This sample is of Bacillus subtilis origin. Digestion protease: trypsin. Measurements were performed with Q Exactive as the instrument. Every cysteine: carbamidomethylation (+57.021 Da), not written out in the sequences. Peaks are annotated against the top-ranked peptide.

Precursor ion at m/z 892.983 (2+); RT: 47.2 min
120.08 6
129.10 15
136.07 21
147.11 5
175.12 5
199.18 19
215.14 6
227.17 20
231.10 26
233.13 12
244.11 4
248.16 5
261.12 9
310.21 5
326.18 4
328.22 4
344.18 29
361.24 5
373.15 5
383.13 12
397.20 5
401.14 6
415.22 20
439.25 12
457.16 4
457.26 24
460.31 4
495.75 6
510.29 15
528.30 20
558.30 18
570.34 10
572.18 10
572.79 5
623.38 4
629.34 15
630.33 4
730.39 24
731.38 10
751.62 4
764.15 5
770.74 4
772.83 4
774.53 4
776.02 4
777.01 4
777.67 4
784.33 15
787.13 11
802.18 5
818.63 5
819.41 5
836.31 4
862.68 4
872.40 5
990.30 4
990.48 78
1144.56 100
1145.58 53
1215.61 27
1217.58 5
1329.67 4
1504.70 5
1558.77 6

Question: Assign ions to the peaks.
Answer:
- y1-H2O, 129.10
- y1, 147.11
- a2, 199.18
- b2, 227.17
- y2, 248.16
- b3-H2O, 310.21
- b3, 328.22
- y3, 361.24
- TELA internal, 415.22
- b4-H2O, 439.25
- b4, 457.26
- y4, 460.31
- b5, 570.34
- PEDDD internal, 572.18
- y10²⁺, 572.79
- b6-H2O, 623.38
- y10, 1144.56
- y11, 1215.61
- y14, 1558.77

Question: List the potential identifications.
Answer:
  IITELAPEDDDLVLTK - 0.99